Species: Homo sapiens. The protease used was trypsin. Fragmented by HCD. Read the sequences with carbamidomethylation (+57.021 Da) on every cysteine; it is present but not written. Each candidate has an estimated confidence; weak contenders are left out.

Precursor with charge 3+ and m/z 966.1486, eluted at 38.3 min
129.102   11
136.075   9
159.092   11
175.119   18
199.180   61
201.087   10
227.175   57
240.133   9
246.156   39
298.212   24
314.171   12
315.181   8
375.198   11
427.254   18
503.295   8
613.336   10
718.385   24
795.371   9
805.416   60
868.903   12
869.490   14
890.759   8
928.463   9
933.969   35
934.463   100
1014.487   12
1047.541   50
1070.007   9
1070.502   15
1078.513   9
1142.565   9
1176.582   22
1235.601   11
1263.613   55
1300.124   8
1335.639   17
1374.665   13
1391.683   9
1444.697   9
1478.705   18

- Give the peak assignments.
  175.119	y1 +R
246.156	y2 +A
375.198	y3 +E
503.295	y4 +K
718.385	y6 +SQ
805.416	y7 +S
934.463	y8 +E
1047.541	y9 +L
1176.582	y10 +E
1263.613	y11 +S
1391.683	y12 +Q
1478.705	y13 +S
868.903	y15++ +EE
1014.487	y17++ +KY
1078.513	y18++ +Q
1142.565	y19++ +K
1235.601	y20++ +W
1300.124	y21++ +E
1335.639	y22++ +A
890.759	y22+++
227.175	b2 +IL
298.212	b3 +A
427.254	b4 +E
613.336	b5 +W
869.490	b7 +KQ
1374.665	y12-NH3
795.371	y14-H2O++
1070.007	y18-NH3++
199.180	a2
201.087	internal-AE
314.171	internal-LAE
315.181	internal-WK
136.075	imm(Y)
159.092	imm(W)
1070.502	y18-NH3++ M+1

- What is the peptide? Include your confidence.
  * ILAEWKQKYEESQSELESSQKEAR - almost certain